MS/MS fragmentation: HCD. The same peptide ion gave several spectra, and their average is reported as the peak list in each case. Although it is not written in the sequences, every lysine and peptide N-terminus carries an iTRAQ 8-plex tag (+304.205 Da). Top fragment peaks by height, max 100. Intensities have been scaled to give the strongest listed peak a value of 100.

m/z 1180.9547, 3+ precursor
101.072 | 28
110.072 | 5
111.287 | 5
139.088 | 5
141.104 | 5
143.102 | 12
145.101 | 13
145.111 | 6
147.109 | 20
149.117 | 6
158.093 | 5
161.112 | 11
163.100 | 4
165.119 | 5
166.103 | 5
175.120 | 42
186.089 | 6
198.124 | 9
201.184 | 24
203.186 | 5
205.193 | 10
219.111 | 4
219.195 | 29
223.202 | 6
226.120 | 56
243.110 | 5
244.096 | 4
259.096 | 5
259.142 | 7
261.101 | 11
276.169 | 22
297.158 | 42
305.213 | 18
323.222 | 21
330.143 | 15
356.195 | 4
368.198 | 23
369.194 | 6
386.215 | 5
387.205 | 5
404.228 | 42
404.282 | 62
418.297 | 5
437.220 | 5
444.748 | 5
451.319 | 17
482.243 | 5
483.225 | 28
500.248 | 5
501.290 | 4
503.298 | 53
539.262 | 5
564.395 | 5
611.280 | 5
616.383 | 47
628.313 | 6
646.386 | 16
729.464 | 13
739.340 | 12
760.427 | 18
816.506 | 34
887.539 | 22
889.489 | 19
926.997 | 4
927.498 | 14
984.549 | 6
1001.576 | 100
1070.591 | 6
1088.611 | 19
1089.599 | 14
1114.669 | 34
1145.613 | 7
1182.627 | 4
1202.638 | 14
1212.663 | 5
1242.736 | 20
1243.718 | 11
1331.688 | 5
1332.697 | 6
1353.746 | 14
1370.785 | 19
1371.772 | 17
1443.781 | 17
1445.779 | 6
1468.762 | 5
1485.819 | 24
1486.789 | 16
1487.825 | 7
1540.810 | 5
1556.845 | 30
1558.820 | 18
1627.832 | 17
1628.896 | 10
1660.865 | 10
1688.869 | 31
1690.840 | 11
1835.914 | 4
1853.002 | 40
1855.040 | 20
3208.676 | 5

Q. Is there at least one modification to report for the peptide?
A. No, there is none to report.

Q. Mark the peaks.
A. y1+ (175.120), y2+ (276.169), y3+ (404.228), y4+ (503.298), y5+ (616.383), y6+ (729.464), y7+ (816.506), y8+ (887.539), y9++ (501.290), y10+ (1114.669), y11+ (1242.736), y12+ (1370.785), y13+ (1485.819), y14+ (1556.845), y17+ (1853.002), y17++ (926.997), b1+ (404.282), b3+ (646.386), b4+ (760.427), b6+ (1001.576), b7+ (1088.611), b8+ (1145.613), b9+ (1202.638), b11+ (1443.781), b14+ (1688.869), y1-NH3+ (158.093), y2-NH3+ (259.142), y3-H2O+ (386.215), y3-NH3+ (387.205), y12-NH3+ (1353.746), y13-NH3+ (1468.762), b6-NH3+ (984.549), b7-H2O+ (1070.591), b13-NH3+ (1540.810), a14+ (1660.865), int GQ (186.089), int PQ-CO (198.124), int PQ (226.120), int QN (243.110), int DQ (244.096), int PQA (297.158), int SGGQ (330.143), int NQI (356.195), int PQAA (368.198), int PQAAD (483.225), int PQAADQ (611.280), immonium Q (101.072), intact tag (305.213), b7+ M+1 (1089.599), y12+ M+1 (1371.772)

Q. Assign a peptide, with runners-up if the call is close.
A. VQNNQISGGQLGGMPQAADQQLNASIIVQTR
Conf.: 99%

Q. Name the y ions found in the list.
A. y1, y2, y3, y4, y5, y6, y7, y8, y9, y10, y11, y12, y13, y14 and y17.

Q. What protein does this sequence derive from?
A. Multidrug resistance protein MdtF (mdtF, P37637), residues 209 to 239.

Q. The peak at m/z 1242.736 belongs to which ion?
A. The peak at m/z 1242.736 comes from y11+, that is, the last 11 residues (QLNASIIVQTR), charge 1+.